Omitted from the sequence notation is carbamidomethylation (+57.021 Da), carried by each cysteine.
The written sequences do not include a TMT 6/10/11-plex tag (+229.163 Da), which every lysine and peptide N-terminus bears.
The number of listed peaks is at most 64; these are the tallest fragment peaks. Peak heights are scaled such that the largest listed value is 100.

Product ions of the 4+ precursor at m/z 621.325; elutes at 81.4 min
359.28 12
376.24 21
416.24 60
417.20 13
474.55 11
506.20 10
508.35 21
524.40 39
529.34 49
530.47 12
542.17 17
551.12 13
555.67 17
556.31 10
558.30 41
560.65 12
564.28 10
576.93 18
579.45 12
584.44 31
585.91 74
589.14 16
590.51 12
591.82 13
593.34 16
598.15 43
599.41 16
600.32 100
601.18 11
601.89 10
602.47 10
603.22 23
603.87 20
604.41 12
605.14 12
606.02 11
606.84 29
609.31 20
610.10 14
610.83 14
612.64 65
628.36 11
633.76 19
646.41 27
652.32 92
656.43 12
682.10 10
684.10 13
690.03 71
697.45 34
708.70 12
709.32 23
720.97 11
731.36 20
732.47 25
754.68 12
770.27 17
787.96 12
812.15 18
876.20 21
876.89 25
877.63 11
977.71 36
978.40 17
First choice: AHPDVQAVFAQNDEMALGALR, confident
PTMs: only the fixed ones | Formula: C105[13C]4H173N30[15N]O33S | Monoisotopic mass: 2481.2637 Da | Explained intensity: 32% | Cleavages seen: 11 of 20 | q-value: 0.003 | Specificity: one end was not made by the enzyme | Residues whose order the peaks leave open: A1-V8, A19-R21
Fragment annotation:
359.28 12 y3
376.24 21 unknown
416.24 60 y4
417.20 13 y4 iso1
474.55 11 unknown
506.20 10 unknown
508.35 21 unknown
524.40 39 b8²⁺
529.34 49 y5
530.47 12 y5 iso1
542.17 17 unknown
551.12 13 unknown
555.67 17 unknown
556.31 10 unknown
558.30 41 unknown
560.65 12 unknown
564.28 10 unknown
576.93 18 unknown
579.45 12 unknown
584.44 31 unknown
585.91 74 unknown
589.14 16 unknown
590.51 12 unknown
591.82 13 unknown
593.34 16 unknown
598.15 43 b9²⁺
599.41 16 unknown
600.32 100 y6
601.18 11 y6 iso1
601.89 10 unknown
602.47 10 unknown
603.22 23 unknown
603.87 20 unknown
604.41 12 unknown
605.14 12 unknown
606.02 11 unknown
606.84 29 unknown
609.31 20 y11²⁺
610.10 14 unknown
610.83 14 unknown
612.64 65 unknown
628.36 11 unknown
633.76 19 unknown
646.41 27 unknown
652.32 92 unknown
656.43 12 unknown
682.10 10 unknown
684.10 13 unknown
690.03 71 unknown
697.45 34 b11²⁺
708.70 12 unknown
709.32 23 unknown
720.97 11 unknown
731.36 20 y7
732.47 25 unknown
754.68 12 b12²⁺
770.27 17 unknown
787.96 12 unknown
812.15 18 b13²⁺
876.20 21 unknown
876.89 25 unknown
877.63 11 unknown
977.71 36 b16²⁺
978.40 17 unknown

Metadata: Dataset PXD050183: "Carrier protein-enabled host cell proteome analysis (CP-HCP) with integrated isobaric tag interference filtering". Sample: Escherichia coli. The study tests how a high-abundance recombinant protein (BSA) interferes with quantification of E. coli host cell proteins in TMT-multiplexed carrier-proteome experiments. It compares MS2 and MS3 (SPS with real-time search) acquisition methods and introduces an interference detection channel to flag co-isolation and co-fragmentation. Sample details: strain: DH5-alpha; material: cell lysate digest; medium: LB broth. Digestion protease: trypsin. Instrument: Orbitrap Fusion, CID. Fragment tolerance: 0.5 m/z.